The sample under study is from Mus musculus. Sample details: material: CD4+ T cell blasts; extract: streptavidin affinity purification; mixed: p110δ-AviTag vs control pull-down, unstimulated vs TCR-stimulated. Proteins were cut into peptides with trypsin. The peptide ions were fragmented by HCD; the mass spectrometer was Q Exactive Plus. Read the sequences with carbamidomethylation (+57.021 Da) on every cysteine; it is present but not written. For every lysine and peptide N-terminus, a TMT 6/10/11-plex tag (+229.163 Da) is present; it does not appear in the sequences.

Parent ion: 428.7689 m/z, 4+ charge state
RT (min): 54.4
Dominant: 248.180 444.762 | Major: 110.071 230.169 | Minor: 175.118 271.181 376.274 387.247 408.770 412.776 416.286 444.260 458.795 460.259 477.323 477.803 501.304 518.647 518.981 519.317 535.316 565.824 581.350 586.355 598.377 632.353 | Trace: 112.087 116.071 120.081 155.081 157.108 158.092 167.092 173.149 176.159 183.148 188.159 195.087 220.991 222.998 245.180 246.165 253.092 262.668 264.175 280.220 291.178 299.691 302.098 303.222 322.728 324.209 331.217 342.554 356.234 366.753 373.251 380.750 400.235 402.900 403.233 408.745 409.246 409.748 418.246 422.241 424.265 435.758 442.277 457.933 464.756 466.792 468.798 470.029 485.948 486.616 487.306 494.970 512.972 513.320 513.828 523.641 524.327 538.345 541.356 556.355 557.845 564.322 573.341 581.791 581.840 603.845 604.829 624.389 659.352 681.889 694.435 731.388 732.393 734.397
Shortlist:
#1 KGEDILGPLRR [secure, 99%]
Modified residues: only the fixed ones
Calculated mass: 1711.0510 Da
Precursor error: -2.6 ppm
Protein match: Methionine--tRNA ligase, cytoplasmic (Mars1, Q68FL6)
Protein's organism: Mus musculus
Residues whose order the peaks leave open: K1-G2, P8-L9
Matched peaks: 175.118 y1 +R; 331.217 y2 +R; 541.356 y4 +PL; 271.181 y4^2; 598.377 y5 +G; 299.691 y5^2; 356.234 y6^2 +L; 412.776 y7^2 +I; 322.728 b2^2 +KG; 387.247 b3^2 +E; 444.762 b4^2 +D; 501.304 b5^2 +I; 557.845 b6^2 +L; 586.355 b7^2 +G; 513.320 b10^3 +PLR; 157.108 y1-H2O; 158.092 y1-NH3; 524.327 y4-NH3; 262.668 y4-NH3^2; 581.350 y5-NH3; 291.178 y5-NH3^2; 694.435 y6-NH3; 435.758 b4-H2O^2; 424.265 precursor-H2O^4; 302.098 GED internal; 112.087 Imm-R-NH3; 230.169 cleaved tag